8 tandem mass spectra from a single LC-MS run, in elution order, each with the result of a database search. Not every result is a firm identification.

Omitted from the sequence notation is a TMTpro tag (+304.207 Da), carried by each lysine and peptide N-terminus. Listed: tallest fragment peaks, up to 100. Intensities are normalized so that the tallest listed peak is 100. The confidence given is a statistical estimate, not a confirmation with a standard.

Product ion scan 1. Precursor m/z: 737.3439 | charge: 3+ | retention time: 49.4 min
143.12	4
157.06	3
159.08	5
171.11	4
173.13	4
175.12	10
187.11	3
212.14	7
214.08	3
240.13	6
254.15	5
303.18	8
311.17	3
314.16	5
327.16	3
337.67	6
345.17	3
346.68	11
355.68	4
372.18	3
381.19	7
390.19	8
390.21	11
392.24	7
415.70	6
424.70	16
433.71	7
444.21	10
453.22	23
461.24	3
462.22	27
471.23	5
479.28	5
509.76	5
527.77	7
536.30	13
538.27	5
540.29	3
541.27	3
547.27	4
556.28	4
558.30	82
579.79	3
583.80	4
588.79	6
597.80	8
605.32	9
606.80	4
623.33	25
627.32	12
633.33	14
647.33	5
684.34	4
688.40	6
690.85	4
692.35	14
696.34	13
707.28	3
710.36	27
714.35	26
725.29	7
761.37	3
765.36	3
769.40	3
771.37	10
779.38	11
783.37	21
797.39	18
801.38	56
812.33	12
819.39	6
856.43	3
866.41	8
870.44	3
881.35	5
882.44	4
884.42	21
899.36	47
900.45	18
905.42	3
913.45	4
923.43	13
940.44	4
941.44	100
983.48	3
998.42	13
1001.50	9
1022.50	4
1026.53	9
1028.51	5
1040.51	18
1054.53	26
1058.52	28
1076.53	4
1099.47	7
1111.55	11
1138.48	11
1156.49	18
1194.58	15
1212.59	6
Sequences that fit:
#1 SSGSSSSGLGTVSSS(ph)PASQR (prob. 0.99)
Assignments: 175.12: y1, 303.18: y2, 390.21: y3, 461.24: y4, 558.30: y5, 725.29: y6, 812.33: y7, 899.36: y8, 998.42: y9, 1099.47: y10, 1156.49: y11, 392.24: b1, 479.28: b2, 536.30: b3, 623.33: b4, 710.36: b5, 797.39: b6, 884.42: b7, 941.44: b8, 1054.53: b9, 1111.55: b10, 1212.59: b11, 540.29: y5-H2O, 541.27: y5-NH3, 627.32: y6-H3PO4, 707.28: y6-H2O, 314.16: y6-H3PO4 2+, 714.35: y7-H3PO4, 801.38: y8-H3PO4, 881.35: y8-H2O, 900.45: y9-H3PO4, 1001.50: y10-H3PO4, 1058.52: y11-H3PO4, 1138.48: y11-H2O, 605.32: b4-H2O, 692.35: b5-H2O, 779.38: b6-H2O, 866.41: b7-H2O, 923.43: b8-H2O, 1194.58: b11-H2O, 769.40: a6, 856.43: a7, 913.45: a8, 1026.53: a9, 143.12: internal GL-CO, 159.08: internal GT, 171.11: internal GL, 187.11: internal VS, 345.17: internal SSGL

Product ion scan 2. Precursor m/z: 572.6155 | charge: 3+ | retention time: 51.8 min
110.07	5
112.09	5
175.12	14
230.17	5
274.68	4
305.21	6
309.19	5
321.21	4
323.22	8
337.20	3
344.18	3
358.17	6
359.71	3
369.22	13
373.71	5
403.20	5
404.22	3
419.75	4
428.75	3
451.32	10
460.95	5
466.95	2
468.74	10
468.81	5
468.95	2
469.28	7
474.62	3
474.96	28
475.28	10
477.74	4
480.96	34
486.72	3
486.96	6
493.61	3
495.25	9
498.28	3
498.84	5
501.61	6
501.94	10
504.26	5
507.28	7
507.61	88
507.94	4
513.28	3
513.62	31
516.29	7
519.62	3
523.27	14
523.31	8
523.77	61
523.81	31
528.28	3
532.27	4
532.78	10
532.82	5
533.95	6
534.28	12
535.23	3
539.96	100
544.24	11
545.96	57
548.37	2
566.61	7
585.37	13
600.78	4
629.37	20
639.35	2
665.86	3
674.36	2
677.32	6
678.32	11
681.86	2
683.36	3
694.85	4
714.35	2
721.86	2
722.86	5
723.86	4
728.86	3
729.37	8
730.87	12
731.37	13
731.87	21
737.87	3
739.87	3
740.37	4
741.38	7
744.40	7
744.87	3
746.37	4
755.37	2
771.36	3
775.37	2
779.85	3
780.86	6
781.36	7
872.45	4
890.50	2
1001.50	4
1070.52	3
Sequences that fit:
#1 SRS(ph)EQDLLNNR (prob. 0.95)
Assignments: 175.12: y1, 403.20: y3, 516.29: y4, 629.37: y5, 744.40: y6, 872.45: y7, 1001.50: y8, 274.68: b2 2+, 358.17: b3 2+, 486.72: b5 2+, 544.24: b6 2+, 600.78: b7 2+, 771.36: b10 2+, 1070.52: y9-H3PO4, 309.19: b3-H3PO4 2+, 373.71: b4-H3PO4 2+, 495.25: b6-H3PO4 2+, 535.23: b6-H2O 2+, 539.96: precursor-H3PO4 3+, 566.61: precursor-H2O 3+, 112.09: Imm-R-NH3, 305.21: tag ion

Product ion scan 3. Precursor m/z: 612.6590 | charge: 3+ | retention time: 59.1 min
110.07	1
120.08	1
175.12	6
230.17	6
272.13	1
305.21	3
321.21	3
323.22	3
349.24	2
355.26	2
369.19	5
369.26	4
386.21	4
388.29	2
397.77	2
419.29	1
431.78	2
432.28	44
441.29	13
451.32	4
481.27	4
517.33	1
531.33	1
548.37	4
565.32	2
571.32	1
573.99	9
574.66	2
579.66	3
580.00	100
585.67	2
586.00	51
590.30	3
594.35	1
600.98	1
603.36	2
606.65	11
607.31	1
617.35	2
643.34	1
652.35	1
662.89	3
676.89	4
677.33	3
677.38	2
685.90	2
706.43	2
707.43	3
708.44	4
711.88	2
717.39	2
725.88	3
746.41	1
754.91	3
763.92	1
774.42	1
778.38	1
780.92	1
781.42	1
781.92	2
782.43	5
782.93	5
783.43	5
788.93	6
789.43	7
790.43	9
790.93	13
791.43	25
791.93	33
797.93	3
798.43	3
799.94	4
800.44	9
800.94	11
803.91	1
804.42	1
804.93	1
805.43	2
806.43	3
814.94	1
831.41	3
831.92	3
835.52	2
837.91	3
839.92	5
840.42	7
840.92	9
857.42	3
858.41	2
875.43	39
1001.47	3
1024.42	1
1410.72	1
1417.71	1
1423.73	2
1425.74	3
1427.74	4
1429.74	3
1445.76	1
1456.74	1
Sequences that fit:
#1 KGS(ph)PTSGFPNR (prob. 0.99)
Assignments: 175.12: y1, 386.21: y3, 590.30: y5, 677.33: y6, 778.38: y7, 875.43: y8, 369.26: b1 2+, 397.77: b2 2+, 481.27: b3 2+, 652.35: b7 2+, 725.88: b8 2+, 272.13: y2-NH3, 369.19: y3-NH3, 857.42: y8-H2O, 858.41: y8-NH3, 1024.42: y9-H2O, 1001.47: y10-H3PO4, 432.28: b3-H3PO4 2+, 531.33: b5-H3PO4 2+, 571.32: b5-H2O 2+, 603.36: b7-H3PO4 2+, 643.34: b7-H2O 2+, 676.89: b8-H3PO4 2+, 580.00: precursor-H3PO4 3+, 606.65: precursor-H2O 3+, 120.08: Imm-F, 305.21: tag ion

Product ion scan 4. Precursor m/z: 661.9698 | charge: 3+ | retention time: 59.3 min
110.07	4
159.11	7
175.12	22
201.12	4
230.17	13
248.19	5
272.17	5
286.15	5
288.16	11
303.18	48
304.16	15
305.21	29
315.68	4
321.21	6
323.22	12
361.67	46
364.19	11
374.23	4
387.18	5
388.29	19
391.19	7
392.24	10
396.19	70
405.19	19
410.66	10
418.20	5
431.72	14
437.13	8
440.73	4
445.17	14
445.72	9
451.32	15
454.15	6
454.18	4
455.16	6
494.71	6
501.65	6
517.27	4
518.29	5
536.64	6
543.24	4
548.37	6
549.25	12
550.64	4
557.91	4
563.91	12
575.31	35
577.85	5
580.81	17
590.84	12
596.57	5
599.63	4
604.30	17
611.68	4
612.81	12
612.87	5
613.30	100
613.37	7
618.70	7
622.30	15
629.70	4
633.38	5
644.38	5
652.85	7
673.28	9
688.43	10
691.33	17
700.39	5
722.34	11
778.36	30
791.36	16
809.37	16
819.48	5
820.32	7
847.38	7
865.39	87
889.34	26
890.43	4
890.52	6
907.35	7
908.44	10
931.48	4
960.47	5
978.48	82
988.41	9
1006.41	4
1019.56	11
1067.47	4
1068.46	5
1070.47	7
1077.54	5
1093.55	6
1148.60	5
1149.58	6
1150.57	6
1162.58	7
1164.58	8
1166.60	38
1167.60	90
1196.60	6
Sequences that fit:
#1 SGS(ph)GM(ox)SVISSSSVDQR (prob. 0.90)
Assignments: 175.12: y1, 303.18: y2, 418.20: y3, 517.27: y4, 604.30: y5, 691.33: y6, 778.36: y7, 865.39: y8, 978.48: y9, 1077.54: y10, 1164.58: y11, 392.24: b1, 673.28: b4, 820.32: b5, 907.35: b6, 1006.41: b7, 286.15: y2-NH3, 847.38: y8-H2O, 960.47: y9-H2O, 518.29: b3-H3PO4, 575.31: b4-H3PO4, 722.34: b5-H3PO4, 809.37: b6-H3PO4, 889.34: b6-H2O, 908.44: b7-H3PO4, 988.41: b7-H2O, 305.21: tag ion

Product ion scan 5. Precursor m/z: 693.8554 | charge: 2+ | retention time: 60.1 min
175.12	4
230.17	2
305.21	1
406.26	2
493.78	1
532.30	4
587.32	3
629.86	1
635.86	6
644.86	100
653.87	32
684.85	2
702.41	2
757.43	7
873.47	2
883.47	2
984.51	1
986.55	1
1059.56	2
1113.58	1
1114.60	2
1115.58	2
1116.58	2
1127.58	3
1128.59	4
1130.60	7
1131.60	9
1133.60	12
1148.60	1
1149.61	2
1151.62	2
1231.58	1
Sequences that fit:
#1 S(ph)SGQLNLAGR (prob. 0.50)
#2 SS(ph)GQLNLAGR (prob. 0.15)
The doubt is over which residue is modified.
Assignments under the best match: 175.12: y1, 873.47: b6-H3PO4, 986.55: b7-H3PO4, 1114.60: b9-H3PO4, 644.86: precursor-H3PO4 2+, 684.85: precursor-H2O 2+, 305.21: tag ion

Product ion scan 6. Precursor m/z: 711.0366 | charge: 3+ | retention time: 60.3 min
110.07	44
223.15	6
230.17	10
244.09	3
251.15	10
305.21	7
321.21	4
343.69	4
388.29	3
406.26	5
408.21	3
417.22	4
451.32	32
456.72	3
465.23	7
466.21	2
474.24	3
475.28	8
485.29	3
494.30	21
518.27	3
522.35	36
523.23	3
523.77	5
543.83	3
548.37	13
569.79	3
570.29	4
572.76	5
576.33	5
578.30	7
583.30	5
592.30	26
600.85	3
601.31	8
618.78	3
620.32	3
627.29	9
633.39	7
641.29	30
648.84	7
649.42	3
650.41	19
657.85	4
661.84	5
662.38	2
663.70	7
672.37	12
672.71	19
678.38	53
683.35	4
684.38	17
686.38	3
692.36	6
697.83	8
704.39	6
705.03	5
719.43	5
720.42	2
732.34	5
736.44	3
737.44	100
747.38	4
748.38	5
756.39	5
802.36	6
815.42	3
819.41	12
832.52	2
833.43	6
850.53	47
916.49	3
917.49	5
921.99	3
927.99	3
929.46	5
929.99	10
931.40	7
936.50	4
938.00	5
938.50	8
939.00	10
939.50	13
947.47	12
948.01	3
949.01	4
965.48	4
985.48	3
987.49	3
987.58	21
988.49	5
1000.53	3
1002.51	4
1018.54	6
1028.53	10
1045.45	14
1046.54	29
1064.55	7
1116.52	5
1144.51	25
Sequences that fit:
#1 TS(ph)TQENVHLSQAK (prob. 0.75)
#2 TST(ph)QENVHLSQAK (prob. 0.15)
#3 T(ph)STQENVHLSQAK (prob. 0.10)
The doubt is over which residue is modified.
Assignments under the best match: 451.32: y1, 522.35: y2, 650.41: y3, 737.44: y4, 850.53: y5, 987.58: y6, 494.30: y6 2+, 543.83: y7 2+, 600.85: y8 2+, 406.26: b1, 802.36: b4, 931.40: b5, 1045.45: b6, 1144.51: b7, 641.29: b8 2+, 697.83: b9 2+, 633.39: y3-NH3, 719.43: y4-H2O, 720.42: y4-NH3, 832.52: y5-H2O, 485.29: y6-H2O 2+, 475.28: b2-H3PO4, 576.33: b3-H3PO4, 704.39: b4-H3PO4, 833.43: b5-H3PO4, 947.47: b6-H3PO4, 1046.54: b7-H3PO4, 592.30: b8-H3PO4 2+, 648.84: b9-H3PO4 2+, 692.36: b10-H3PO4 2+, 732.34: b10-H2O 2+, 756.39: b11-H3PO4 2+, 1116.52: a7, 678.38: precursor-H3PO4 3+, 705.03: precursor-H2O 3+, 223.15: internal HL-CO, 244.09: internal EN, 251.15: internal HL, 110.07: Imm-H, 305.21: tag ion

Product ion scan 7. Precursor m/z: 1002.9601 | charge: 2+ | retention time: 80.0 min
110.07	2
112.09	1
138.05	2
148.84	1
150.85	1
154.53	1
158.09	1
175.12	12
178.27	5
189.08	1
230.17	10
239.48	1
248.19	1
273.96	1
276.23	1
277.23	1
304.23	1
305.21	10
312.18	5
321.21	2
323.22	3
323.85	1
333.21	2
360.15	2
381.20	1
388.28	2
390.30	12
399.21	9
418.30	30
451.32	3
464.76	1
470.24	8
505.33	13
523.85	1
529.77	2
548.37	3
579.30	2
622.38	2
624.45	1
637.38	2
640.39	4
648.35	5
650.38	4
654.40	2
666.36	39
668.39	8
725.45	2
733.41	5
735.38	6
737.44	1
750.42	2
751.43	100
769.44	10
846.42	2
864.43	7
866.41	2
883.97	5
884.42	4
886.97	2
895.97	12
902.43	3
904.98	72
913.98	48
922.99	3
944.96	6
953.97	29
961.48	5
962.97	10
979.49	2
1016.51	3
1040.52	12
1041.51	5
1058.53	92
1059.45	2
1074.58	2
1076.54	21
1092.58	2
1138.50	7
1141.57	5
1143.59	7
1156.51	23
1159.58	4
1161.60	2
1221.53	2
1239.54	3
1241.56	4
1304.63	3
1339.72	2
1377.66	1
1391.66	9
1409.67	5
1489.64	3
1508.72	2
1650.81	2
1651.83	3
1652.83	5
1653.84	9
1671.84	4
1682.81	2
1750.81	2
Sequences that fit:
#1 ISYT(ph)PPES(ph)PVASHR (prob. 0.99)
Assignments: 175.12: y1, 312.18: y2, 399.21: y3, 470.24: y4, 666.36: y6, 1059.45: y9, 1156.51: y10, 418.30: b1, 505.33: b2, 668.39: b3, 158.09: y1-NH3, 381.20: y3-H2O, 648.35: y6-H2O, 735.38: y7-H3PO4, 864.43: y8-H3PO4, 961.48: y9-H3PO4, 1058.53: y10-H3PO4, 1138.50: y10-H2O, 529.77: y10-H3PO4 2+, 1239.54: y11-H3PO4, 1489.64: y13-H3PO4, 650.38: b3-H2O, 751.43: b4-H3PO4, 1074.58: b7-H3PO4, 1241.56: b8-H3PO4, 1508.72: b11-H3PO4, 390.30: a1, 640.39: a3, 953.97: precursor-H3PO4 2+, 110.07: Imm-H, 112.09: Imm-R-NH3, 305.21: tag ion

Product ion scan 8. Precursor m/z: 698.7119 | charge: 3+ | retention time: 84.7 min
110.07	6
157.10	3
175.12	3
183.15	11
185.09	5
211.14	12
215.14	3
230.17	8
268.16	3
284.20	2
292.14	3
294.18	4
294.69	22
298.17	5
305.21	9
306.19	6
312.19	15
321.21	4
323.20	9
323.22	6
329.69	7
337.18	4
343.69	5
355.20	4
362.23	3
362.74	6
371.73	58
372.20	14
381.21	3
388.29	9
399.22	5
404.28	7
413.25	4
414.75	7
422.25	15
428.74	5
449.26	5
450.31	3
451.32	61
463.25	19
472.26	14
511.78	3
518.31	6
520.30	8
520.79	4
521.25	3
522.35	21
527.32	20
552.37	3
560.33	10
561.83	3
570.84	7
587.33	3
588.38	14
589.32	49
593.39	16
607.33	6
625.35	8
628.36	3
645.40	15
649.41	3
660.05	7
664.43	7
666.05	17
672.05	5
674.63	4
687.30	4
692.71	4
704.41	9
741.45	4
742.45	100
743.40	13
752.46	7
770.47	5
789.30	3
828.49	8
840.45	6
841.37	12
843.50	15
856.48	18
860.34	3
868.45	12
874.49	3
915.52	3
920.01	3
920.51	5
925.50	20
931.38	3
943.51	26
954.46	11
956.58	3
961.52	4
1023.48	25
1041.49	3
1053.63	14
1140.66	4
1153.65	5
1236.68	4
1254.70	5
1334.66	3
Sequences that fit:
#1 GSAS(ph)PGLSPLTPGHK (prob. 0.99)
Assignments: 451.32: y1, 588.38: y2, 294.69: y2 2+, 645.40: y3, 323.20: y3 2+, 742.45: y4, 371.73: y4 2+, 843.50: y5, 422.25: y5 2+, 956.58: y6, 1053.63: y7, 527.32: y7 2+, 1140.66: y8, 570.84: y8 2+, 704.41: y11 2+, 362.23: b1, 449.26: b2, 520.30: b3, 687.30: b4, 841.37: b6, 954.46: b7, 1041.49: b8, 413.25: y5-H2O 2+, 518.31: y7-H2O 2+, 561.83: y8-H2O 2+, 589.32: b4-H3PO4, 743.40: b6-H3PO4, 856.48: b7-H3PO4, 943.51: b8-H3PO4, 1023.48: b8-H2O, 1153.65: b10-H3PO4, 1254.70: b11-H3PO4, 1334.66: b11-H2O, 666.05: precursor-H3PO4 3+, 692.71: precursor-H2O 3+, 157.10: internal SP-CO, 183.15: internal PL-CO, 185.09: internal SP, 211.14: internal PL, 215.14: internal LT, 268.16: internal PGL, 292.14: internal PGH, 294.18: internal PLT-H2O, 298.17: internal LSP, 312.19: internal PLT, 355.20: internal PGLS, 399.22: internal SPLT, 110.07: Imm-H, 305.21: tag ion

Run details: Phosphoproteomics runs (pSer/pThr/pTyr) of TMT-labelled multiplexed samples, acquired in several TMT batches, each fractionated before LC-MS. Recorded for this sample: fraction: 5. The digesting enzyme was trypsin. Ion dissociation was performed by HCD.